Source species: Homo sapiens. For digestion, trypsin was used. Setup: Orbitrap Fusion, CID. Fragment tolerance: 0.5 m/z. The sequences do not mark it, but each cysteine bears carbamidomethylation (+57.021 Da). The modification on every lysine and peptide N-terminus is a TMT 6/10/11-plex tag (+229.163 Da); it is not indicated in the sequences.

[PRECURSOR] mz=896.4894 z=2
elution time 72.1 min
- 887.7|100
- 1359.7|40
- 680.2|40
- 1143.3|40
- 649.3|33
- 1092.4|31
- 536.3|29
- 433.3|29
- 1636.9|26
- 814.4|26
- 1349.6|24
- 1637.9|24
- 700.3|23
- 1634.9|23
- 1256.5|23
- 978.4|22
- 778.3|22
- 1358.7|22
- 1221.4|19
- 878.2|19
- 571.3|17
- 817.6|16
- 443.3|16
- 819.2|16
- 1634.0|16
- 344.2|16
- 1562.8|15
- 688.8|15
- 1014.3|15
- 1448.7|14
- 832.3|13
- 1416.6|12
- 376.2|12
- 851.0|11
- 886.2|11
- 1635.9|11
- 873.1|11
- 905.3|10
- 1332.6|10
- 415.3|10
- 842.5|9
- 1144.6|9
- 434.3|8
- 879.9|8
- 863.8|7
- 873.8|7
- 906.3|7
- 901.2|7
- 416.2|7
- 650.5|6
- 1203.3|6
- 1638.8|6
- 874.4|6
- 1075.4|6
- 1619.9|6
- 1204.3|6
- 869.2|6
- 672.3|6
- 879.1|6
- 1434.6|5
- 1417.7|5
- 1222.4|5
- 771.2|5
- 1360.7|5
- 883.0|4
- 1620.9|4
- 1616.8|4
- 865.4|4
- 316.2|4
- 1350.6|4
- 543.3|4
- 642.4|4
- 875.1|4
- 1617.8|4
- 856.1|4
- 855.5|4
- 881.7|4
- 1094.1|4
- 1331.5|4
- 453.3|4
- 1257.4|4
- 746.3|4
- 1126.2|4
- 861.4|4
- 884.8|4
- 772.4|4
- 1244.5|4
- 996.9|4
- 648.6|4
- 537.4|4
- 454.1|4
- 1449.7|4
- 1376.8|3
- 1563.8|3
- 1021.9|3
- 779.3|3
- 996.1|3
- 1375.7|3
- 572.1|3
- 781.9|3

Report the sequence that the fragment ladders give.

The neutral mass is 1790.964 Da for the 2+ precursor at m/z 896.4894.

Take water plus a proton (19.018) as the start and read the y series from the C-terminus:
y1 376.2: +357.2 = K(+229.16)
y2 536.3: +160.1 = C(+57.02)
y3 649.3: +113.0 = L/I
y4 778.3: +129.0 = E
y6 978.4: +200.1 = possibly A + E, or L/I + S, or T + V (order not shown)
y7 1092.4: +114.0 = N
y8 1221.4: +129.0 = E
y9 1349.6: +128.2 = Q
y10 1448.7: +99.1 = V
Interval from the last y ion to the full peptide (MH+): 343.3 = N with the terminal +229.16

From the N-terminus, the b series, with one proton (1.007) as its origin:
b1 344.2: +343.2 = N with the terminal +229.16
b2 443.3: +99.1 = V
b3 571.3: +128.0 = Q
b4 700.3: +129.0 = E
b5 814.4: +114.1 = N
b6 901.2: +86.8 = S
b7 1014.3: +113.1 = L/I
b8 1143.3: +129.0 = E
b9 1256.5: +113.2 = L/I
b10 1416.6: +160.1 = C(+57.02)
Remaining mass between the last b ion and MH+ - H2O: 357.4 = K(+229.16)

The match is NVQENSLEICK (calculated mass 1790.960 Da). The masses do not tell L from I, so that choice is not read from the ladders.

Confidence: high, 99%
Annotated peaks: 316.2 a(1); 344.2 b(1); 376.2 y(1); 415.3 a(2); 443.3 b(2); 536.3 y(2); 537.4 y(2) 13C; 543.3 a(3); 571.3 b(3); 572.1 b(3) 13C; 649.3 y(3); 650.5 y(3) 13C; 672.3 a(4); 700.3 b(4); 778.3 y(4); 779.3 y(4) 13C; 814.4 b(5); 874.4 y(5)-NH3; 887.7 parent-H2O++; 901.2 b(6); 978.4 y(6); 1014.3 b(7); 1075.4 y(7)-NH3; 1092.4 y(7); 1143.3 b(8); 1221.4 y(8); 1222.4 y(8) 13C; 1256.5 b(9); 1257.4 b(9) 13C; 1331.5 y(9)-H2O; 1332.6 y(9)-NH3; 1349.6 y(9); 1350.6 y(9) 13C; 1416.6 b(10); 1417.7 b(10) 13C; 1448.7 y(10); 1449.7 y(10) 13C